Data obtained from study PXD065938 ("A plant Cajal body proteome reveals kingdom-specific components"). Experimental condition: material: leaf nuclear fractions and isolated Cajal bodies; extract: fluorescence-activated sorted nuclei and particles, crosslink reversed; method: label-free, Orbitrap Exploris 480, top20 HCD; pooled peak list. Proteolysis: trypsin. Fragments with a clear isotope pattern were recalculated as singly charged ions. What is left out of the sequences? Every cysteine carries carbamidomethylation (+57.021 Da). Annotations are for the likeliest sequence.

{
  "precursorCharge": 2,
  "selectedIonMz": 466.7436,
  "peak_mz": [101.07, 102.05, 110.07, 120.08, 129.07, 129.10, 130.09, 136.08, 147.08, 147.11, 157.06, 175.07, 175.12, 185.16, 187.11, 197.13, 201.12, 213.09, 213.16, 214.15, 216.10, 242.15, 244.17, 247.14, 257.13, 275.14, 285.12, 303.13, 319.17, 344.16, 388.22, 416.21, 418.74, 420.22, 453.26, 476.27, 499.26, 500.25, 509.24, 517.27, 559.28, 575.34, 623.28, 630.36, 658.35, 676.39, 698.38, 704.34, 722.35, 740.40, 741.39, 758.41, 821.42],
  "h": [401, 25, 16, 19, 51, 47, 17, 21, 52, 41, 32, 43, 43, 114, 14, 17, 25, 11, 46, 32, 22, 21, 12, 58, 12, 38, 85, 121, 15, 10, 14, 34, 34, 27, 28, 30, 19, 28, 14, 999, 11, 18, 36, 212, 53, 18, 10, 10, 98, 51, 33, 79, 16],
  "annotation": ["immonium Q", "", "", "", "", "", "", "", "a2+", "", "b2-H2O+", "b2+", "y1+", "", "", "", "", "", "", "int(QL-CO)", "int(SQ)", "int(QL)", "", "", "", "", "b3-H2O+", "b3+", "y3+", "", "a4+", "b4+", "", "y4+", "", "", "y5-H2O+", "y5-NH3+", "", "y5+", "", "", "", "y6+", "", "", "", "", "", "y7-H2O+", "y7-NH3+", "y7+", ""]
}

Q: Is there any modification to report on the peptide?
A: Modifications to report: none.

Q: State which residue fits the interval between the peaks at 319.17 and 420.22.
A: With a residue mass of 101.05, threonine (T) matches the gap of 101.05.

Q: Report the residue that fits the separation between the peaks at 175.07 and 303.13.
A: Delta = 128.06; match: glutamine (Q) (residue mass 128.06).

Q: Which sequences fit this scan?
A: SSQLPTGSR
Conf.: confident, 99%

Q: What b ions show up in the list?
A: b2, b3 and b4.

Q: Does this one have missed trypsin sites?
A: No.